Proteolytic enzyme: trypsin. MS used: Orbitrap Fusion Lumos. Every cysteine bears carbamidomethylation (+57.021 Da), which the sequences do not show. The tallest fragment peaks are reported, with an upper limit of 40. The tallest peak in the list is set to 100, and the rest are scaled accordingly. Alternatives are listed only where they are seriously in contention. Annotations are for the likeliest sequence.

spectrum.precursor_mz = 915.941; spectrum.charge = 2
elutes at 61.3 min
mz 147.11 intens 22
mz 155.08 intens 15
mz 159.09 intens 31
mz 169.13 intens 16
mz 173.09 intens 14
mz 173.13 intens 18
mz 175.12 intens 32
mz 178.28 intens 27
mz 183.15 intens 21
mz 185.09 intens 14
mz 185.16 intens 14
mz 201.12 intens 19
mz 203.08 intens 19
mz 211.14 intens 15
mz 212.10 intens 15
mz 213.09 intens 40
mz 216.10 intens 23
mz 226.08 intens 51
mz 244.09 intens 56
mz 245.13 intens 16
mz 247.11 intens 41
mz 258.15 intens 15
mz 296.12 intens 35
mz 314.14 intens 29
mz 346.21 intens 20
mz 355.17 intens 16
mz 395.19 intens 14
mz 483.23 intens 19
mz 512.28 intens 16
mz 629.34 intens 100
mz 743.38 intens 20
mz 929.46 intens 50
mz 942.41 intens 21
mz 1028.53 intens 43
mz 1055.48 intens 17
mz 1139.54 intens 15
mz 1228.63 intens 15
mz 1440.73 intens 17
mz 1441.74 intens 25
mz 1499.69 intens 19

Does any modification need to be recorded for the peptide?
No modifications to list.

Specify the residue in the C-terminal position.
K, lysine.

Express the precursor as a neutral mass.
Evaluating 2 × (m/z − 1.00728) gives 1829.867 Da.

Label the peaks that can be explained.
[(147.11, "y1"), (159.09, "imm W"), (173.13, "int TV-CO"), (185.09, "int PD-CO"), (201.12, "int TV"), (212.10, "int NP"), (213.09, "int PD"), (216.10, "a2"), (226.08, "b2-H2O"), (244.09, "b2"), (245.13, "int FP"), (258.15, "y2-NH3"), (296.12, "int PDT-H2O"), (314.14, "int PDT"), (346.21, "y3"), (355.17, "int PWA"), (483.23, "int PWAQ"), (629.34, "y5"), (743.38, "y6"), (929.46, "y7"), (1028.53, "y8"), (1440.73, "y12"), (1441.74, "y12 iso1")]

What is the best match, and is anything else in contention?
ENFPDTVVWNPWAQK - 90%

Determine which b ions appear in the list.
b2.

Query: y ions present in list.
y1, y3, y5, y6, y7, y8 and y12.